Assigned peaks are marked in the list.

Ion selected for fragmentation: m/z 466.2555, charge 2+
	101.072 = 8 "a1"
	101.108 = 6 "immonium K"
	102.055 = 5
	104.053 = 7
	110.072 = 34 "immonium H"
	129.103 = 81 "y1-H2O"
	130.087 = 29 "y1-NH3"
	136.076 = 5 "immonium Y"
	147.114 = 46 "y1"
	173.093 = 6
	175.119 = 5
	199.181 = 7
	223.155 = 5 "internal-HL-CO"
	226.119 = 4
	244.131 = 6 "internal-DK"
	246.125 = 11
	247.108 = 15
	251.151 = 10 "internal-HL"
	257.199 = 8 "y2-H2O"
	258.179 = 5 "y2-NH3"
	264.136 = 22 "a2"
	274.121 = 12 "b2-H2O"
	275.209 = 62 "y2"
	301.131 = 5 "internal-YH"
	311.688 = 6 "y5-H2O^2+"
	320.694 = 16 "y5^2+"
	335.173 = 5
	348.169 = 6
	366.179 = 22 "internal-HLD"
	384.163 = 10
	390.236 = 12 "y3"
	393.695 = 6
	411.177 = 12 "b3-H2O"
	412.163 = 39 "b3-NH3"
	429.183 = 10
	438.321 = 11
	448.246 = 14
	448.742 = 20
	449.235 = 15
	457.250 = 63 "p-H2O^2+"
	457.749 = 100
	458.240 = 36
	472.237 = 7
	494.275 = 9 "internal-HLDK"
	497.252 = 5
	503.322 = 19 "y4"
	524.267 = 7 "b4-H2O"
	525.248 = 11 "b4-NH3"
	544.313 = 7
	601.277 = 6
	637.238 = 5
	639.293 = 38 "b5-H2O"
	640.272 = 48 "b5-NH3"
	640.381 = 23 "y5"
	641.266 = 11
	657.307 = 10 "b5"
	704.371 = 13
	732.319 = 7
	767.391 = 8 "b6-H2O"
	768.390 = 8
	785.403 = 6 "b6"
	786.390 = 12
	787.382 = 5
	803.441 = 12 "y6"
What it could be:
- QYHLDKK	0.99
Formula: C42H66N12O12
Precursor error: +4.4 ppm
Cleavages seen: 6 of 6
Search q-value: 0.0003

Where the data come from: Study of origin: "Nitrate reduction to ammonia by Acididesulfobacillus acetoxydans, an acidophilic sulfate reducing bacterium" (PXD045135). Sample source (organism): Acididesulfobacillus acetoxydans. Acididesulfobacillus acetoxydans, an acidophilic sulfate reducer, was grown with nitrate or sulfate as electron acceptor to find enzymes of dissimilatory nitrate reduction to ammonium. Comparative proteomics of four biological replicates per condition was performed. Sample details: strain: DSM 29876; material: cells; medium: anoxic basal medium with glycerol and yeast extract; time: mid-exponential phase; treatment: sulfate as electron acceptor (20 mM sulfate). The peptides result from digestion with trypsin. The mass spectrometer used was Orbitrap Exploris 480, with HCD as the fragmentation method.